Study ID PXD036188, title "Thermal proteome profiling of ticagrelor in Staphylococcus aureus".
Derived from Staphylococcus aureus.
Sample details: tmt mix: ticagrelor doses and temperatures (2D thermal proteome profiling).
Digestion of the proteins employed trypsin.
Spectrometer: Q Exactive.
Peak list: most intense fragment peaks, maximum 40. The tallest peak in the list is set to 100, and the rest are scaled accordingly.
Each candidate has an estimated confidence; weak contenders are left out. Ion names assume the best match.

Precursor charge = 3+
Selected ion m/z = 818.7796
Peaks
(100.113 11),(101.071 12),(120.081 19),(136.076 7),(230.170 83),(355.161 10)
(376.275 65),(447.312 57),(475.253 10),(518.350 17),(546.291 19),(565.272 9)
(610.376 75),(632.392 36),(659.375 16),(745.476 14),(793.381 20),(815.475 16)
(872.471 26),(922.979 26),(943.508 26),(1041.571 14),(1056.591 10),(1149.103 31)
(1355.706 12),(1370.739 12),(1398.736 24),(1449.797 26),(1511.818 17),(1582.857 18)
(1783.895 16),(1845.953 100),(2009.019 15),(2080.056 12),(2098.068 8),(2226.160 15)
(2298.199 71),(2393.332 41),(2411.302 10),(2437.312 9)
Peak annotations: 101.071 (immonium Q), 120.081 (immonium F), 136.076 (immonium Y), 230.170 (tag ion), 355.161 (PEQ internal), 376.275 (y1), 447.312 (y2), 475.253 (b3), 546.291 (b4), 610.376 (y3), 659.375 (b5), 815.475 (b6), 872.471 (y5), 922.979 (b15^2+), 943.508 (y6), 1041.571 (b8), 1056.591 (y7), 1370.739 (a11), 1398.736 (b11), 1511.818 (b12), 1582.857 (b13)
Potential peptides:
- [+229.1629]-GGMALRPEQTQLAFDYAK[+229.1629] 0.99
Modified residues: a TMT 6/10/11-plex tag on the N-terminus and a TMT 6/10/11-plex tag on K18
Formula: C104[13C]8H178N26[15N]2O31S
Monoisotopic mass: 2453.3143 Da
Explained intensity: 54%
Backbone bonds with an ion: 11 of 17
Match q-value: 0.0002